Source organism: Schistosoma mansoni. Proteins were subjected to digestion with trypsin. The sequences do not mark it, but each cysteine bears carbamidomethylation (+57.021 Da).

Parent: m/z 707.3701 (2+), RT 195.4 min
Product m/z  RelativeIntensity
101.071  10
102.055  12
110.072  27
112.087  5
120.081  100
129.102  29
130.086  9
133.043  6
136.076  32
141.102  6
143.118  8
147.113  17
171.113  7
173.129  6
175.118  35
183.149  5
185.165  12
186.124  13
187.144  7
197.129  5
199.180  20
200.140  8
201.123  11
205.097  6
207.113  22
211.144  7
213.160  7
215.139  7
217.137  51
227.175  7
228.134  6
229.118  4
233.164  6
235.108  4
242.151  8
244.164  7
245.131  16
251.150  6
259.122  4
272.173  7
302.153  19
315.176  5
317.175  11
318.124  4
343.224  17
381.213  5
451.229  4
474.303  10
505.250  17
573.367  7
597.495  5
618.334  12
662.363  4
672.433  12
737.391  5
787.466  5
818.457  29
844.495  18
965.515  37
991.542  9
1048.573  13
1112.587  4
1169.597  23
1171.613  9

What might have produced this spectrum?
{"MLGFFSLIGLCR": "99%"}

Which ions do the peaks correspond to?
120.081	immonium F
217.137	a2
965.515	y8
175.118	y1
818.457	y7
1169.597	y10
207.113	FS-CO internal
199.180	LI-CO internal
302.153	b3
505.250	y4
245.131	b2
618.334	y5
201.123	SL internal
143.118	LG-CO internal
171.113	LG internal
227.175	LI internal
173.129	SL-CO internal
205.097	GF internal
133.043	immonium C(cam)
112.087	immonium R-NH3
318.124	y2-NH3
1112.587	y9
235.108	FS internal

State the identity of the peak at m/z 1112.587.
mz=1112.587; ion=y9; description=the last 9 residues (FFSLIGLCR), charge 1+

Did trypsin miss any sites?
Zero.

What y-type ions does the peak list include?
y1, y4, y5, y7, y8, y9 and y10.

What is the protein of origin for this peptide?
Eukaryotic translation initiation factor 3 subunit L (A0A5K4FC02), residues 210 to 221 (other genes whose proteins hold it: 2).